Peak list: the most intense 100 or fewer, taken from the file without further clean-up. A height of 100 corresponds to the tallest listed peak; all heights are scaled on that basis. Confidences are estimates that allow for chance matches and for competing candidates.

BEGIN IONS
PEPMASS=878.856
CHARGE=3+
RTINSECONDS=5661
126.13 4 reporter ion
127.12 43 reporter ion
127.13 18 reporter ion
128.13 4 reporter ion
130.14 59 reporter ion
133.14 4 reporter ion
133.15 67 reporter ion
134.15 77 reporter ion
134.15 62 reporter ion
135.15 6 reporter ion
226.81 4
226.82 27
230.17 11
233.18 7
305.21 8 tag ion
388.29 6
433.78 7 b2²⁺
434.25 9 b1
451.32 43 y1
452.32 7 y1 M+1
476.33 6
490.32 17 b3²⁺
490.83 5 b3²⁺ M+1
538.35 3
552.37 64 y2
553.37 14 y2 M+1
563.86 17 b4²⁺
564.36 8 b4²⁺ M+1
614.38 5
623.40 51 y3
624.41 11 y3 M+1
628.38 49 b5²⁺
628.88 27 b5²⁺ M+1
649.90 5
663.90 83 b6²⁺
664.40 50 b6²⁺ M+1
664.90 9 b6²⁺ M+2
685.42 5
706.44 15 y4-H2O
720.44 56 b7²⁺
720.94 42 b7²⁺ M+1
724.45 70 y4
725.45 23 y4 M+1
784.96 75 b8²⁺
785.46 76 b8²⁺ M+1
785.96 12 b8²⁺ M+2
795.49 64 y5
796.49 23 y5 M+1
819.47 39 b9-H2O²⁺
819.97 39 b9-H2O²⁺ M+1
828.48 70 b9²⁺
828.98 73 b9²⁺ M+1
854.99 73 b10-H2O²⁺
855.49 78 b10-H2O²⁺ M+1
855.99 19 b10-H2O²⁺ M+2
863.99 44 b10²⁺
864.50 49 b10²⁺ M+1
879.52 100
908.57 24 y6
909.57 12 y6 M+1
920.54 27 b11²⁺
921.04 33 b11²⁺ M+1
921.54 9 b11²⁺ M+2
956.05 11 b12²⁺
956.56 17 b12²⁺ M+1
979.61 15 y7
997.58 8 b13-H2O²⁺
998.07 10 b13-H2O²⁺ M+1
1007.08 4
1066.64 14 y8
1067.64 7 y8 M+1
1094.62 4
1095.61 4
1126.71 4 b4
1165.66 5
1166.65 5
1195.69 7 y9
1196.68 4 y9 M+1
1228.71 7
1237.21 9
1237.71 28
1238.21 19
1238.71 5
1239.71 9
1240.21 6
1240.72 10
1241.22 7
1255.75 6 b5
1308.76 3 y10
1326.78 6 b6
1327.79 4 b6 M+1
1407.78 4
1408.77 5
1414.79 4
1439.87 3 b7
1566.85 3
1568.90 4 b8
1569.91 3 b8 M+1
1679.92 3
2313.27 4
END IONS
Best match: [TMTpro]-EK[TMTpro]IFEALESALATATK[TMTpro], probability 0.99
Chemical formula: C101[13C]21H203N21[15N]6O35 | Calculated monoisotopic mass: 2633.5462 Da | Matched intensity: 86% | Cleavages seen: 15 of 15 | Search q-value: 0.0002

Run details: Digestion protease: trypsin. What were the spectra measured on? Orbitrap Fusion Lumos.